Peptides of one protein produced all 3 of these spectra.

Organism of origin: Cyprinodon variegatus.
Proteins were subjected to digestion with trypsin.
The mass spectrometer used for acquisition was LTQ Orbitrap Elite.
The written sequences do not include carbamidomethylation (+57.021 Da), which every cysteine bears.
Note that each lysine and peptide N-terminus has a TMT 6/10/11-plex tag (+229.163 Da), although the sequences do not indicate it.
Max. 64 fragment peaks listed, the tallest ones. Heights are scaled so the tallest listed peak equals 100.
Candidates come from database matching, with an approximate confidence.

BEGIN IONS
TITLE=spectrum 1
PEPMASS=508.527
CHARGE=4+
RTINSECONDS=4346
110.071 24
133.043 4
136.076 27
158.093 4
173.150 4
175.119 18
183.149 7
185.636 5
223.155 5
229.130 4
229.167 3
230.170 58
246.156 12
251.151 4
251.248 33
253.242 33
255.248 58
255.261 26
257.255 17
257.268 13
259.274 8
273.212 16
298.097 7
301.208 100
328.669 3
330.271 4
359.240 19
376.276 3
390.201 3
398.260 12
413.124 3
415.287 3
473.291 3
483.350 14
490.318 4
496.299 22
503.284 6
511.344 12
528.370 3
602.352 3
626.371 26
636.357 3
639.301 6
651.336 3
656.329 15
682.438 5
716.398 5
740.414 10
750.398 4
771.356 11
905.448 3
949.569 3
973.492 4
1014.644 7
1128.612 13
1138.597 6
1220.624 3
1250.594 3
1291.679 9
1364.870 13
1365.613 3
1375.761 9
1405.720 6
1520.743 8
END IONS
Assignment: APIDNYKDCHLAR (very strong, 99%)
Peak labels: 301.208 b1 | 230.170 whole tag | 136.076 imm Y | 626.371 b4 | 110.071 imm H | 496.299 y4 | 359.240 y3 | 175.119 y1 | 273.212 a1 | 656.329 y5 | 483.350 a3 | 1128.612 y7 | 246.156 y2 | 511.344 b3 | 398.260 b2 | 771.356 y6 | 740.414 b5 | 1375.761 b8 | 1291.679 y8 | 1520.743 y10 | 298.097 int(CH) | 1405.720 y9 | 639.301 y5-NH3 | 223.155 int(HL-CO) | 251.151 int(HL) | 229.130 y2-NH3 | 750.398 int(DNYK) | 158.093 y1-NH3 | 133.043 imm C(cam) | 473.291 int(KD) | 328.669 y5^2 | 636.357 int(YKD) | 413.124 int(DCH)

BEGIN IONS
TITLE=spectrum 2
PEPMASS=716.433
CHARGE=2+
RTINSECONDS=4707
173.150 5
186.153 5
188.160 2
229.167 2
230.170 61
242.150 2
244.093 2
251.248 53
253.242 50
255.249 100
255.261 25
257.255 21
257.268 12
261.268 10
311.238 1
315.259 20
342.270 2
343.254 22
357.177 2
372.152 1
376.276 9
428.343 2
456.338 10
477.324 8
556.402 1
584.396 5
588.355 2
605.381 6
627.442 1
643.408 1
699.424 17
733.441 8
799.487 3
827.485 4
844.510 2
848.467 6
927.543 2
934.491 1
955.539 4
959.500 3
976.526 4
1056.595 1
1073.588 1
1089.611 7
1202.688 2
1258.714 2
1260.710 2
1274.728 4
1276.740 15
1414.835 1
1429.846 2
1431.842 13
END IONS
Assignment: ILQDQQTK (very strong, 99%)
Peak labels: 230.170 whole tag | 343.254 b1 | 315.259 a1 | 699.424 b4 | 456.338 b2 | 376.276 y1 | 477.324 y2 | 733.441 y4 | 1089.611 y7 | 848.467 y5 | 605.381 y3 | 584.396 b3 | 976.526 y6 | 827.485 b5 | 955.539 b6 | 799.487 a5 | 959.500 y6-NH3 | 428.343 a2 | 927.543 a6 | 588.355 y3-NH3 | 357.177 int(LQD) | 556.402 a3 | 372.152 int(QDQ) | 1056.595 b7

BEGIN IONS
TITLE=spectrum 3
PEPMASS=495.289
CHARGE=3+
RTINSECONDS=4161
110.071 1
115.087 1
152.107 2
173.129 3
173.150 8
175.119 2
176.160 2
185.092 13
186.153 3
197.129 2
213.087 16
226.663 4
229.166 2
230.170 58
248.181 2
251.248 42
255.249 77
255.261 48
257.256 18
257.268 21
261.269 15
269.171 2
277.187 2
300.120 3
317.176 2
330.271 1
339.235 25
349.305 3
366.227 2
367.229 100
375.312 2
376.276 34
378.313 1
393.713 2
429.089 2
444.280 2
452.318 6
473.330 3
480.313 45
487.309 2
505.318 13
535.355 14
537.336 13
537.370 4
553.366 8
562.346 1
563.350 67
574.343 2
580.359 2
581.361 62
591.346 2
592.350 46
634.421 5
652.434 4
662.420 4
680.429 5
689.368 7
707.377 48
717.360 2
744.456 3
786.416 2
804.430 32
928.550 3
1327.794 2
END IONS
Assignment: HLTVPDSEK (very strong, 99%)
Peak labels: 367.229 b1 | 563.350 b3-H2O | 581.361 b3 | 230.170 whole tag | 707.377 y4 | 592.350 y3 | 480.313 b2 | 376.276 y1 | 804.430 y5 | 339.235 a1 | 213.087 int(PD) | 505.318 y2 | 185.092 int(PD-CO) | 553.366 a3 | 689.368 y4-H2O | 452.318 a2 | 680.429 b4 | 652.434 a4 | 662.420 b4-H2O | 300.120 int(PDS) | 487.309 y2-H2O | 393.713 y5-H2O^2 | 574.343 y3-H2O | 786.416 y5-H2O | 197.129 int(VP) | 110.071 imm H

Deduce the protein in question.
Serotransferrin (A0A3Q2DRA0).

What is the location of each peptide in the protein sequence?
HLTVPDSEK (219-227), APIDNYKDCHLAR (240-252), ILQDQQTK (607-614).

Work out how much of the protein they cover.
Covered: 30 of 689 residues = 4%.